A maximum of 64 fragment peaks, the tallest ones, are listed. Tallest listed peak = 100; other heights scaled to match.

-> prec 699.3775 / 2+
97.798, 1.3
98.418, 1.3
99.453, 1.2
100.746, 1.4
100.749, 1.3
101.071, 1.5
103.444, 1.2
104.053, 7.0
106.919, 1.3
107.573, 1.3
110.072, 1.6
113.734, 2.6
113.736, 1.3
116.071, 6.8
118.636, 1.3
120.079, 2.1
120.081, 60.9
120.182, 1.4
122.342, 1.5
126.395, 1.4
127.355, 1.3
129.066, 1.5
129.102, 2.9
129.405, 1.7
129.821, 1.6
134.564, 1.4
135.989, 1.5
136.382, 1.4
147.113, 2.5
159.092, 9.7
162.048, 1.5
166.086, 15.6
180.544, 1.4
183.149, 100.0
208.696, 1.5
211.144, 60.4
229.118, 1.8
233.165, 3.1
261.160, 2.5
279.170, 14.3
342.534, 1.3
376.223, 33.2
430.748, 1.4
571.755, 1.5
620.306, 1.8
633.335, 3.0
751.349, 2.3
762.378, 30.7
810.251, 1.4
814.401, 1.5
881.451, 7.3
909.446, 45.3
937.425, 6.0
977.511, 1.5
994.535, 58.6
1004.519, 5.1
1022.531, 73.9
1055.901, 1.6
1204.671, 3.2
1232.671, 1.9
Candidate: RISFEEFLPIF
ID confidence: near certain, 99%
PTMs: none | Monoisotopic mass: 1396.7391 Da | Bonds covered: 6 of 10 | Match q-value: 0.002 | Cleavage: one end was not made by the enzyme
Identified fragments:
ion	m/z
internal LP-CO	183.149
b8	1022.531
immonium F	120.081
internal LP	211.144
a8	994.535
b7	909.446
y3	376.223
b6	762.378
y1	166.086
y2	279.170
a7	881.451
b8-H2O	1004.519
a10	1204.671
b5	633.335
y2-H2O	261.160
b10	1232.671

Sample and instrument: enzyme=trypsin. Note that the instrument was Q Exactive.